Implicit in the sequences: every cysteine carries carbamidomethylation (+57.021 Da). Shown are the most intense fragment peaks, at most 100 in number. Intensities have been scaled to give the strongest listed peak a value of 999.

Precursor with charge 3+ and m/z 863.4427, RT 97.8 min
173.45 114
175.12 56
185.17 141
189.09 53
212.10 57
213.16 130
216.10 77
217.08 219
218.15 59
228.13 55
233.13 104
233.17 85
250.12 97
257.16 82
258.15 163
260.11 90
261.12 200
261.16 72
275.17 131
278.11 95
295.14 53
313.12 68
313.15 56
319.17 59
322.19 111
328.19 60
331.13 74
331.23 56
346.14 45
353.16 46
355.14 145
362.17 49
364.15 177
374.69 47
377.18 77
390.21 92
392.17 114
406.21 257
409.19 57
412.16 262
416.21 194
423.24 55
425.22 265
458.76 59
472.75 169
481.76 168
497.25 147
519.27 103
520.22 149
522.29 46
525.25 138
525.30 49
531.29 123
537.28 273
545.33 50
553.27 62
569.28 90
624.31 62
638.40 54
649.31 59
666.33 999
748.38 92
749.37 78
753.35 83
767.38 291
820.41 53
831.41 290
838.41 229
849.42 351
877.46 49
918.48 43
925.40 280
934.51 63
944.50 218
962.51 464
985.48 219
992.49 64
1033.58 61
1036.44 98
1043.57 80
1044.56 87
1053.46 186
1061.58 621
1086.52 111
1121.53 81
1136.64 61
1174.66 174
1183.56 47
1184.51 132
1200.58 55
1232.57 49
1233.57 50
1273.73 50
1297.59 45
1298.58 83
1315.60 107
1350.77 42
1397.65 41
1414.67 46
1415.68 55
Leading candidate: IAHTNPNTLVIVDNTFATPYMQK (confidence 70%); else LAHTNPNTLVIVDNTFATPYMQK (confidence 30%)
Observed mass: 2587.306 Da
Assigned peaks (top candidate): 275.17 is y2, 406.21 is y3, 569.28 is y4, 666.33 is y5, 767.38 is y6, 838.41 is y7, 985.48 is y8, 1200.58 is y10, 1315.60 is y11, 1414.67 is y12, 322.19 is b3, 423.24 is b4, 537.28 is b5, 748.38 is b7, 374.69 is b7^2+, 849.42 is b8, 425.22 is b8^2+, 962.51 is b9, 481.76 is b9^2+, 1061.58 is b10, 531.29 is b10^2+, 1174.66 is b11, 1273.73 is b12, 257.16 is y2-18, 258.15 is y2-17, 649.31 is y5-17, 749.37 is y6-18, 820.41 is y7-18, 1183.56 is y10-17, 1297.59 is y11-18, 1298.58 is y11-17, 1397.65 is y12-17, 519.27 is b5-18, 831.41 is b8-18, 416.21 is b8-18^2+, 944.50 is b9-18, 472.75 is b9-18^2+, 1043.57 is b10-18, 1044.56 is b10-17, 522.29 is b10-18^2+, 934.51 is a9, 1033.58 is a10, 185.17 is int LV-28, 212.10 is int NP, 213.16 is int LV, 216.10 is int TN, 233.13 is int PY-28, 260.11 is int MQ, 261.12 is int PY, 295.14 is int TNP-18, 313.12 is int DNT-18, 313.15 is int TNP, 328.19 is int IVD, 331.13 is int DNT, 353.16 is int HTN, 362.17 is int TPY, 392.17 is int PYM, 520.22 is int PYMQ, 525.30 is int PNTLV, 1415.68 is y12 isotope

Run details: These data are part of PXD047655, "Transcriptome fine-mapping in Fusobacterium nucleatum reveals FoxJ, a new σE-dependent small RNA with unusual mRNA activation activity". The sample was prepared from Fusobacterium nucleatum subsp. nucleatum ATCC 23726. Recorded for this sample: strain: ATCC 23726; material: cells; genome: NZ_CP028109.1. The protease used was trypsin. Run on Orbitrap Fusion, fragmented with HCD.